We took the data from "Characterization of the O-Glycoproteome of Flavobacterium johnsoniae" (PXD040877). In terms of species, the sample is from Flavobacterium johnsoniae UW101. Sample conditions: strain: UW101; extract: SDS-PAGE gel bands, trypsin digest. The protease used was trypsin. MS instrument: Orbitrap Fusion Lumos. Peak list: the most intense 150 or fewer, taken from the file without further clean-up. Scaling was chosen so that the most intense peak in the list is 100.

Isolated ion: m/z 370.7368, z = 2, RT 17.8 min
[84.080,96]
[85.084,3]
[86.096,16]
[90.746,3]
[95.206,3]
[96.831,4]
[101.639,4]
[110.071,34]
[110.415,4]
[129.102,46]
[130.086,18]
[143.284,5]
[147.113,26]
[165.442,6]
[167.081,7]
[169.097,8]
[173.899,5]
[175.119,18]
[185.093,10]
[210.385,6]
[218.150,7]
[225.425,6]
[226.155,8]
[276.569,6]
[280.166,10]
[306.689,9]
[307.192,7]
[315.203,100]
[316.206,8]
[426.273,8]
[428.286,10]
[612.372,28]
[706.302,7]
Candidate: KPSIPAK (0.99)
Mods: none
Elemental formula: C34H61N9O9
Bond coverage: 6 of 6
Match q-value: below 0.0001
Protein match: Uncharacterized protein (Fjoh_0609, A5FMC3)
Location: 308-314
Matched peaks: 84.080: Imm-K-NH3, 85.084: Imm-K-NH3+i, 86.096: Imm-L/I, 129.102: y1-H2O, 130.086: y1-NH3, 147.113: y1, 167.081: internal PS-H2O, 169.097: internal PA, 185.093: internal PS, 218.150: y2, 226.155: b2, 306.689: y6^2, 307.192: y6^2+i, 315.203: y3, 316.206: y3+i, 426.273: b4, 428.286: y4, 612.372: y6